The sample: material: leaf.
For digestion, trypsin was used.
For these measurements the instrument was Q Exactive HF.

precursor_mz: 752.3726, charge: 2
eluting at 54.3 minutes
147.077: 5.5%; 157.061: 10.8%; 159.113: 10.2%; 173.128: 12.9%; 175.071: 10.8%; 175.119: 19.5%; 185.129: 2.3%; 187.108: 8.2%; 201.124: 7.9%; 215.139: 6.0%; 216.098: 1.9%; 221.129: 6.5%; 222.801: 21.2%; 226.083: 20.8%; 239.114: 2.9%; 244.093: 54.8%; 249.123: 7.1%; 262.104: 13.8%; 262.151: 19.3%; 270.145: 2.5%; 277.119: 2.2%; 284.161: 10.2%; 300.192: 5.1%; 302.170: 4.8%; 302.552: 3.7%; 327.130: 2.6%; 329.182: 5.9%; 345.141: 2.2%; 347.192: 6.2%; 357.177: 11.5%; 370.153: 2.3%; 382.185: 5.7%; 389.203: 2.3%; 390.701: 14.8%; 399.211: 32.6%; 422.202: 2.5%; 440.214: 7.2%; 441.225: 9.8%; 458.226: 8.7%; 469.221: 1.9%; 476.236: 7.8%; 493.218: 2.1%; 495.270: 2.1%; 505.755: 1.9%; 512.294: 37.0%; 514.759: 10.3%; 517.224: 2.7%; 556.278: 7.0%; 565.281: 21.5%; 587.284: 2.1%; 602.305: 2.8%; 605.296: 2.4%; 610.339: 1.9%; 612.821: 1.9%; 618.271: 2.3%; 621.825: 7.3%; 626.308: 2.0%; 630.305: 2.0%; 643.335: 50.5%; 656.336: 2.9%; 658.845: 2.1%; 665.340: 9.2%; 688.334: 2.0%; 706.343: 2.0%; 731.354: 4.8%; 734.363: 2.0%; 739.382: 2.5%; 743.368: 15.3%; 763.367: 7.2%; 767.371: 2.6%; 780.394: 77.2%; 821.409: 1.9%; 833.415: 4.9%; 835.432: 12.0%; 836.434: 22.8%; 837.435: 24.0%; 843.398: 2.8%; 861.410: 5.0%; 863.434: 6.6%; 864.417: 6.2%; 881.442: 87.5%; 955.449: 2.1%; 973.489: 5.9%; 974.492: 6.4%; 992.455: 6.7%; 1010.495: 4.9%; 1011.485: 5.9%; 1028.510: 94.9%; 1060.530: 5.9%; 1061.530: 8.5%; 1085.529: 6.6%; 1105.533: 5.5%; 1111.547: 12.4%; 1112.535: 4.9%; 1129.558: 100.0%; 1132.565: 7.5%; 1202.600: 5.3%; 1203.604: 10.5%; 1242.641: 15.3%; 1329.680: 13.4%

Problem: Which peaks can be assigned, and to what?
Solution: y1 +R 175.119, y2 +S 262.151, y3 +H 399.211, y4 +L 512.294, y5 +M 643.335, y6 +H 780.394, y6 2+ 390.701, y7 +T 881.442, y7 2+ 441.225, y8 +F 1028.510, y8 2+ 514.759, y9 +T 1129.558, y9 2+ 565.281, y10 +L 1242.641, y10 2+ 621.825, y11 +S 1329.680, y11 2+ 665.340, b2 +SS 175.071, b3 +S 262.104, b5 +LT 476.236, b8 +FTH 861.410, b9 +M 992.455, b10 +L 1105.533, y3-NH3 382.185, y4-NH3 495.270, y5-NH3 626.308, y6-NH3 763.367, y7-H2O 863.434, y7-NH3 864.417, y8-H2O 1010.495, y8-NH3 1011.485, y8-H2O 2+ 505.755, y9-H2O 1111.547, y9-NH3 1112.535, y9-H2O 2+ 556.278, y10-H2O 2+ 612.821, y11-H2O 2+ 656.336, b2-H2O 157.061, b3-H2O 244.093, b4-H2O 357.177, b5-H2O 458.226, b6-H2O 605.296, b7-H2O 706.343, b8-H2O 843.398, b8-H2O 2+ 422.202, a2 147.077, a8 833.415, precursor-H2O 2+ 743.368, internal SL-CO 173.128, internal SL 201.124, internal LT 215.139, internal TF-CO 221.129, internal TH 239.114, internal TF 249.123, internal SLT-H2O 284.161, internal SLT 302.170, internal THM 370.153, internal SSLT 389.203, internal MLHS 469.221, internal FTHM 517.224

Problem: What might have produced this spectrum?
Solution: SSSLTFTHMLHSR
Probability: 0.99